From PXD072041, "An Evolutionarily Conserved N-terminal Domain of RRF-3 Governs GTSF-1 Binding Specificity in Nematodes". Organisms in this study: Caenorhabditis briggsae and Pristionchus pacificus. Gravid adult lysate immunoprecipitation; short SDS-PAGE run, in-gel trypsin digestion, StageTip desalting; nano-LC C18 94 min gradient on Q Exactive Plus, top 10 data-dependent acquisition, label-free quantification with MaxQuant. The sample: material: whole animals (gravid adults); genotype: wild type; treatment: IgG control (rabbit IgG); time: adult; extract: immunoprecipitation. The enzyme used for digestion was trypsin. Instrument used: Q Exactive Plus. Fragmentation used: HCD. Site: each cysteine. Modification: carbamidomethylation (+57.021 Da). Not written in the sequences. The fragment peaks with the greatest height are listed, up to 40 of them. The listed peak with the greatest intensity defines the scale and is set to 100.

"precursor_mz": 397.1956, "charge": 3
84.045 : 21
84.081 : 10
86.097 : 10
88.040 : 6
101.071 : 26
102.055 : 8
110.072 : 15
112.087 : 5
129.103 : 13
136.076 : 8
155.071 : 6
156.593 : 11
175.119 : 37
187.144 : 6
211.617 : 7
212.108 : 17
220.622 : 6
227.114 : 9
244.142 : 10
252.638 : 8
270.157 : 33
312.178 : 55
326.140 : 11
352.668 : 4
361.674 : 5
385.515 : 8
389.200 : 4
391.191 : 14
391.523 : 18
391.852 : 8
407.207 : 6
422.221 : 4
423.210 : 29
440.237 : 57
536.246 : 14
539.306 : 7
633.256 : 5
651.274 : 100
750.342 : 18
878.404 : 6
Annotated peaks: 175.119 is y1 +R | 312.178 is y2 +H | 156.593 is y2^2 | 440.237 is y3 +Q | 220.622 is y3^2 | 539.306 is y4 +V | 270.157 is y4^2 | 244.142 is b2 +SR | 407.207 is b3 +Y | 536.246 is b4 +E | 651.274 is b5 +D | 326.140 is b5^2 | 750.342 is b6 +V | 878.404 is b7 +Q | 423.210 is y3-NH3 | 212.108 is y3-NH3^2 | 227.114 is b2-NH3 | 391.191 is parent-H2O^3 | 391.523 is parent-NH3^3 | 84.045 is immonium E-H2O | 88.040 is immonium D | 101.071 is immonium Q | 102.055 is immonium E | 110.072 is immonium H | 112.087 is immonium R-NH3 | 136.076 is immonium Y
Leading candidate: SRYEDVQHR [firm]
Molecular formula: C49H76N18O17
Monoisotopic mass: 1188.5636 Da
Precursor mass error: +1.2 ppm
Cleavages seen: 7 of 8
Protein's organism: Pristionchus pacificus
Measured neutral mass: 1188.565 Da
Stretches of unproven order: S1-R2